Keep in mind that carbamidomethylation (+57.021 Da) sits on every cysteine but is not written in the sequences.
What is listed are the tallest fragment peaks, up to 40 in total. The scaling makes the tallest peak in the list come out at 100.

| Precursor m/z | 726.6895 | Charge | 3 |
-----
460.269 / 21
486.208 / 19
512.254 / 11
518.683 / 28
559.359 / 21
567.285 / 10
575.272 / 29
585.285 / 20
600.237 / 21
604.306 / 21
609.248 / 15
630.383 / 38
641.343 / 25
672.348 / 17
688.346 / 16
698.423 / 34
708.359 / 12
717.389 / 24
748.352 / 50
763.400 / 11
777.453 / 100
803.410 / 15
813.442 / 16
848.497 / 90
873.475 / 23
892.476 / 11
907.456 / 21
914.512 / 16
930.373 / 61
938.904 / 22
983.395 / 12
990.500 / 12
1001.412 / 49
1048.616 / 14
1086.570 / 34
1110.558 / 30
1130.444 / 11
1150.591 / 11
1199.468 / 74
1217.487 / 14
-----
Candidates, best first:
- SPTAEVDDDAESLAFAVELAK, probability 90%
Formula: C94H148N22O37
Calculated monoisotopic mass: 2177.0376 Da
Mass error: +4.2 ppm
Explained intensity: 48%
Bonds covered: 9 of 20
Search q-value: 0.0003
Annotated peaks: y4 (460.269); b6-18 (567.285); b6 (585.285); y6 (630.383); y7 (777.453); y8 (848.497); b9 (930.373); b10-18 (983.395); b10 (1001.412); y10 (1048.616); b11 (1130.444); b12-18 (1199.468); b12 (1217.487)

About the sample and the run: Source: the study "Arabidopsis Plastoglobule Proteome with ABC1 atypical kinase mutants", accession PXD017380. Species of origin: Arabidopsis thaliana. Experimental condition: strain: Col-0; time: 2.5 weeks growth; medium: soil, 16 hour photoperiod. Protein digestion was performed with trypsin. MS used: Q Exactive.